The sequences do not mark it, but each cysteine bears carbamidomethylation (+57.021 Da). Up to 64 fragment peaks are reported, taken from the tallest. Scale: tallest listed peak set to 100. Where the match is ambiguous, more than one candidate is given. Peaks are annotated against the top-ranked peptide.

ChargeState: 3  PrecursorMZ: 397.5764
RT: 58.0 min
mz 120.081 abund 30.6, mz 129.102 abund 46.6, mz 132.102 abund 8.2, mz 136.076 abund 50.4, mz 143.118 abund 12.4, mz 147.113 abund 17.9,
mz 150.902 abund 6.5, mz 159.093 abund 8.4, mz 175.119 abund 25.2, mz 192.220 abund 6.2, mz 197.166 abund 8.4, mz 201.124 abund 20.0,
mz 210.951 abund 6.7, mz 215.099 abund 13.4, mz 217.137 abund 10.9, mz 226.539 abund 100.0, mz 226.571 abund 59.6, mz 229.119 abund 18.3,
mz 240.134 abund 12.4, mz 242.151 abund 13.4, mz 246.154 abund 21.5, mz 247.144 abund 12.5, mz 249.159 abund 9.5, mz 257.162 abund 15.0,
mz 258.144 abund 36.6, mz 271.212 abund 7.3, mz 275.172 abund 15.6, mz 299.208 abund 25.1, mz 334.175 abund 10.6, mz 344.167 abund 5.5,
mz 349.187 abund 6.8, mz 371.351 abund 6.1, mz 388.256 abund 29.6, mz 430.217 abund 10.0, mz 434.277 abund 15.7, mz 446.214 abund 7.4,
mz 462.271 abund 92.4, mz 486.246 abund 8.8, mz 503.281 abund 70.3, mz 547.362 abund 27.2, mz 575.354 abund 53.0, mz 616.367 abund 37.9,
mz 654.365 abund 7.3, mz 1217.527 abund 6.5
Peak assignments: 462.27: b(4) | 503.28: y(4) | 575.35: b(5) | 136.08: imm(Y) | 129.10: y(1)-H2O | 616.37: y(5) | 258.14: y(2)-NH3 | 388.26: y(3) | 547.36: a(5) | 299.21: b(3) | 201.12: internal ID-CO | 229.12: internal ID | 147.11: y(1) | 434.28: a(4) | 275.17: y(2) | 257.16: y(2)-H2O | 242.15: internal LQ | 334.18: internal GIY | 271.21: a(3)
Peptide candidates:
1) KGIYIIDLQK, 0.99
PTMs: none
Elemental formula: C56H95N13O15
Source protein: Small ribosomal subunit protein uS2 (rpsB, A0ABX5QSR8)
Location: 36-45
Organism: Fervidobacterium changbaicum
Neutral mass: 1189.707 Da
Order not shown by the fragments: K1-I3

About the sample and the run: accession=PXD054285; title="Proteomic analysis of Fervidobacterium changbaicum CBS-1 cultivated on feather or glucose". Sample from Fervidobacterium changbaicum. Sample conditions: strain: CBS-1; genome: CP026721. Digest: trypsin. Instrument of acquisition: Orbitrap Exploris 480.